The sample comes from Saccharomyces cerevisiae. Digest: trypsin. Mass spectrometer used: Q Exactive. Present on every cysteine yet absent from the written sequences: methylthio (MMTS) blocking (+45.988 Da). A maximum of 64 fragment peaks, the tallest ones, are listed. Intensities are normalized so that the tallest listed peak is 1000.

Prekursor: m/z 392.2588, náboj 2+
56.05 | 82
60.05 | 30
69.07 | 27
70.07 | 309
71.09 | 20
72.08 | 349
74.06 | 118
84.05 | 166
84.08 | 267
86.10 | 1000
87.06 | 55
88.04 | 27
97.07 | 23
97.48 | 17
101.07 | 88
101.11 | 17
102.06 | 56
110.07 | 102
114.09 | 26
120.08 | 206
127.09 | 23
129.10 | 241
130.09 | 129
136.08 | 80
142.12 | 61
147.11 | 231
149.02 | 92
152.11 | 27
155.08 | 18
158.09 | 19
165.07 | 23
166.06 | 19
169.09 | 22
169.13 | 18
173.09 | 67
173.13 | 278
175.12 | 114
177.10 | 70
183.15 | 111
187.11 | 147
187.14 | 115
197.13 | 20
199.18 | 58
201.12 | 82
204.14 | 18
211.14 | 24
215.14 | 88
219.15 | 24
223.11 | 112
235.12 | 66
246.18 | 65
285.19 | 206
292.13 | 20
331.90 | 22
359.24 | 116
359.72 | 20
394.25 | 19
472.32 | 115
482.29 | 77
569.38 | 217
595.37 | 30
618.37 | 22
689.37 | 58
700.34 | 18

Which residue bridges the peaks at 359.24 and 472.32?
The interval measures 113.08 and matches leucine or isoleucine (L/I), residue mass 113.08.

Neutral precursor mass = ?
782.503 Da; that is (m/z − 1.00728) times 2.

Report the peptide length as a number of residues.
A total of 7 residues.

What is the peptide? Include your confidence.
  LTPLAIR (strong, 90%)

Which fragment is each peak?
immonium L/I (86.10), immonium P (70.07), y5 (569.38), y5 2+ (285.19), immonium T (74.06), y3 (359.24), y4 (472.32), a2 (187.14), y1 (175.12), b2 (215.14), b2-H2O (197.13), y1-NH3 (158.09)

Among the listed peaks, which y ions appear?
y1, y3, y4 and y5.

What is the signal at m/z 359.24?
m/z 359.24 is labelled y3, which refers to the last 3 residues (AIR), charge 1+.

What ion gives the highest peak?
Ion immonium L/I is the peak at m/z 86.10: the immonium ion of leucine or isoleucine.